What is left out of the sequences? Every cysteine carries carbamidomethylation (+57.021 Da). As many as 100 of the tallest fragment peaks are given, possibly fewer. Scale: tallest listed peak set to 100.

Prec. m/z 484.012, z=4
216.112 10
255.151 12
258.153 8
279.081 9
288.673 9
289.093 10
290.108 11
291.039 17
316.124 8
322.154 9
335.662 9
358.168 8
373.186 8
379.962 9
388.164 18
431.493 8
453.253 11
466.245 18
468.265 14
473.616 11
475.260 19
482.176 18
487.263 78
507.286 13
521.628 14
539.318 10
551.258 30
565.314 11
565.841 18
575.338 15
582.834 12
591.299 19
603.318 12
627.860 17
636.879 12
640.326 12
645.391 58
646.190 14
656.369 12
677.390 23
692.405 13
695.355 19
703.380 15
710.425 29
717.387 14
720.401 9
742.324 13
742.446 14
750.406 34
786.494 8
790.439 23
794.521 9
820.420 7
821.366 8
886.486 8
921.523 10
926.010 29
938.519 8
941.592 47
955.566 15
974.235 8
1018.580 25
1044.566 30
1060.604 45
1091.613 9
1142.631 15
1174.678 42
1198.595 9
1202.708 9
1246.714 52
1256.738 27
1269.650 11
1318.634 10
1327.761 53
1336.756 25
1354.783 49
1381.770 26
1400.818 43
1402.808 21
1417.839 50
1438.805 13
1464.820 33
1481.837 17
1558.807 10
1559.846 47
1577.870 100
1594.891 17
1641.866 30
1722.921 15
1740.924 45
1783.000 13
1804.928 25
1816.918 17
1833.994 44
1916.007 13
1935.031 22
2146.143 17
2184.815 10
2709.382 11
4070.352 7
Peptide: KYCQVIRIIAHTQM(+15.99)R (0.95)
Modified residues: oxidation on M14
Monoisotopic mass: 1932.0186 Da
Peak annotations: 1577.87 -> y13-CH4SO; 487.26 -> y4-CH4SO; 645.39 -> y11-CH4SO++; 1417.84 -> y12-CH4SO; 1740.92 -> y14-CH4SO; 1174.68 -> b9; 1464.82 -> y12-NH3; 551.26 -> y4; 1641.87 -> y13; 1044.57 -> b8-NH3; 1336.76 -> y11-NH3; 1804.93 -> y14; 677.39 -> y11++; 695.36 -> y6-CH4SO; 466.25 -> b7-NH3++; 1481.84 -> y12; 627.86 -> y10++; 742.32 -> y6-NH3; 921.52 -> y8-CH4SO; 322.15 -> y2

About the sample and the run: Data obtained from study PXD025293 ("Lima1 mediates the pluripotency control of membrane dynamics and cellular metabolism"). Sample from Mus musculus. Sample conditions: treatment: proximity-dependent biotinylation of Lima1 interactors; extract: anti-biotin antibody enrichment of biotinylated peptides. For digestion, trypsin was used. The instrument was timsTOF Pro. Fragment m/z values are singly charged equivalents where a charge could be assigned, and as recorded otherwise.